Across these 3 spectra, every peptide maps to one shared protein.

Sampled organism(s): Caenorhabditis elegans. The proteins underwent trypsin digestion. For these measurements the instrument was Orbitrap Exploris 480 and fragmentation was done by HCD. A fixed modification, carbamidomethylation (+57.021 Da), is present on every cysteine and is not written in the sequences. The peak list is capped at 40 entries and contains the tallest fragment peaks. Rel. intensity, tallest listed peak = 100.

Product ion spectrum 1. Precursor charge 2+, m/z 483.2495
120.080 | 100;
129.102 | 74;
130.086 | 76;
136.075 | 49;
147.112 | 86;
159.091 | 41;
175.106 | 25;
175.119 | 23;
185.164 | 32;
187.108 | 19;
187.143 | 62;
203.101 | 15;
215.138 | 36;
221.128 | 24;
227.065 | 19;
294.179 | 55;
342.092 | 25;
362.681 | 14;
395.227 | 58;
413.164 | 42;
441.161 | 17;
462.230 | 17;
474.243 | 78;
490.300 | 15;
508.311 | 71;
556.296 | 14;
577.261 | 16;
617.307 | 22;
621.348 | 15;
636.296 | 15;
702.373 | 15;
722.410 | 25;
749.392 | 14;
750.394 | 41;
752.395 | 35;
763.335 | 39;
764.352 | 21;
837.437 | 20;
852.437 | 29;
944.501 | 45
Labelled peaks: y1 +K at 147.11 | y2 +F at 294.18 | y3 +T at 395.23 | y4 +L at 508.31 | y6 +DV at 722.41 | y7 +D at 837.44 | y1-H2O at 129.10 | y1-NH3 at 130.09 | y4-H2O at 490.30 | b2-NH3 at 227.07 | b3-NH3 at 342.09 | b4-NH3 at 441.16 | precursor-H2O 2+ at 474.24 | int. LT-CO at 187.14 | int. LT at 215.14 | F immonium at 120.08
Putative peptide: QDDVLTFK (0.99)

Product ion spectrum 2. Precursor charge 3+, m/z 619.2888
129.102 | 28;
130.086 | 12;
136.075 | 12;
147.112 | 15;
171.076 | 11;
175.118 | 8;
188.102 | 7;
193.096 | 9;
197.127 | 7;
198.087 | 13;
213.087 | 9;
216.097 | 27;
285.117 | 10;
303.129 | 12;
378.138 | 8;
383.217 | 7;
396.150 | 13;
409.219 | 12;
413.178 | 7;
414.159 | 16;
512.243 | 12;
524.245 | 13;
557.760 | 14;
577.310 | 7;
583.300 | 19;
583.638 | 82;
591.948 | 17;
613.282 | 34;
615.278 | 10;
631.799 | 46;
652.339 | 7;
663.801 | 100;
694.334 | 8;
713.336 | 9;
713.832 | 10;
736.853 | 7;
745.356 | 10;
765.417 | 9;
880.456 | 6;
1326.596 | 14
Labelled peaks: y1 +R at 175.12 | y3 +SF at 409.22 | y4 +D at 524.25 | y5 +K at 652.34 | y6 +L at 765.42 | y6 2+ at 383.22 | y7 +D at 880.46 | y9 2+ +M(+15.99)S at 557.76 | y10 2+ +D at 615.28 | y11 +P at 1326.60 | y11 2+ at 663.80 | y12 2+ +V at 713.34 | b2 +QS at 216.10 | b3 +S at 303.13 | y11-CH4SO 2+ at 631.80 | b2-H2O at 198.09 | b3-H2O at 285.12 | b4-H2O at 413.18 | b4-NH3 at 414.16 | b5-H2O at 512.24 | a2 at 188.10 | precursor-H2O 3+ at 613.28 | int. VP at 197.13 | int. PD at 213.09 | y12 2+ isotope at 713.83
Putative peptide: QSSQVPDM(+15.99)SDLKDSFR (0.99)

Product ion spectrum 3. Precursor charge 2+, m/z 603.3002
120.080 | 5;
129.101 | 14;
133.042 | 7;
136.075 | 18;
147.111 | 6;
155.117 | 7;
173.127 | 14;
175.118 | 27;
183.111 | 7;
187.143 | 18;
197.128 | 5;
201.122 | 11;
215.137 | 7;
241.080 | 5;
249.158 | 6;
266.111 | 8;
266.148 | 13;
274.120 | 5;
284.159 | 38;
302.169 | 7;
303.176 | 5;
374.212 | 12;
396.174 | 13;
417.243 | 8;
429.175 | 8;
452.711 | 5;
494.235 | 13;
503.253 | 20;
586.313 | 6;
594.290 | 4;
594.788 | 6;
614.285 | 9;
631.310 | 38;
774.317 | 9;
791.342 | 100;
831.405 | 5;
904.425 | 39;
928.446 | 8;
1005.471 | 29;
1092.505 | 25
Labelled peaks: y1 +R at 175.12 | y2 +Q at 303.18 | y3 +A at 374.21 | y4 +E at 503.25 | y5 +Q at 631.31 | y6 +C at 791.34 | y6 2+ at 396.17 | y7 +L at 904.43 | y8 +T at 1005.47 | y9 +S at 1092.51 | b2 +LS at 201.12 | b3 +T at 302.17 | y5-NH3 at 614.29 | y6-NH3 at 774.32 | y8-H2O 2+ at 494.24 | b2-H2O at 183.11 | b3-H2O at 284.16 | a2 at 173.13 | precursor-H2O 2+ at 594.29 | precursor-NH3 2+ at 594.79 | int. TL-CO at 187.14 | int. TL-H2O at 197.13 | int. TL at 215.14 | int. LC at 274.12 | C(cam) immonium at 133.04
Putative peptide: LSTLCQEAQR (0.99)

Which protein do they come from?
Uncharacterized protein F07F6.4 (F07F6.4, Q09531).

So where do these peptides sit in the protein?
LSTLCQEAQR (120-129), QDDVLTFK (332-339), QSSQVPDMSDLKDSFR (482-497).

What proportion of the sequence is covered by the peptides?
34 of 529 amino acid residues (6%).